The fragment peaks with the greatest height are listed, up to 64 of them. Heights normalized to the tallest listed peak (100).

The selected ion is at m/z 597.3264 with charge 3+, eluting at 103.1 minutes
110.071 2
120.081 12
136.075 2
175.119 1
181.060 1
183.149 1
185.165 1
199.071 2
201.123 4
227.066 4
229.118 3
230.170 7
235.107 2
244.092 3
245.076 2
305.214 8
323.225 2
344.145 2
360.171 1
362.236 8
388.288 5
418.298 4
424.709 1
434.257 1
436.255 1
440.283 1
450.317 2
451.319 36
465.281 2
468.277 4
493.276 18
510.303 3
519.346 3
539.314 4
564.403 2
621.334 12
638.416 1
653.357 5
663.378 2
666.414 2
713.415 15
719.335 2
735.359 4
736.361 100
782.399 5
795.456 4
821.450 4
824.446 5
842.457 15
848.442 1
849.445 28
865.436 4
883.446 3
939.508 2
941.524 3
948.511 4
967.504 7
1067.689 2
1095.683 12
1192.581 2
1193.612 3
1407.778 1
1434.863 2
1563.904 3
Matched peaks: 451.32: y1 +K(+304.21) | 713.42: y3 +DF | 842.46: y4 +E | 941.52: y5 +V | 362.24: b1 +(+304.21)-G | 493.28: b2 +M | 621.33: b3 +Q | 736.36: b4 +D | 849.45: b5 +L | 948.51: b6 +V | 1192.58: b8 +ED | 824.45: y4-H2O | 719.34: b4-NH3 | 465.28: a2 | 821.45: a5 | 201.12: int DL-CO | 227.07: int ED-H2O | 229.12: int DL | 244.09: int QD | 245.08: int ED | 344.15: int VED | 120.08: F immonium | 305.21: cleaved tag
Match: (+304.21)-GMQDLVEDFK(+304.21) (confidence 99%)
Error: -0.2 ppm
Share of listed intensity explained: 71%
Bonds covered: 9 of 9
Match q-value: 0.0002
Source protein: Keratin, type II cytoskeletal 6A (KRT6A, P02538)
Position in protein: 241-250
Order taken from the database: none

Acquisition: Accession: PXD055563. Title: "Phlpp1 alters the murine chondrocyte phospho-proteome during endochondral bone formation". The origin of the sample is Mus musculus. Sample details: material: chondrocytes; extract: total protein (unenriched); fraction: 12. The peptides come from proteins digested with trypsin. Source instrument: Orbitrap Fusion Lumos.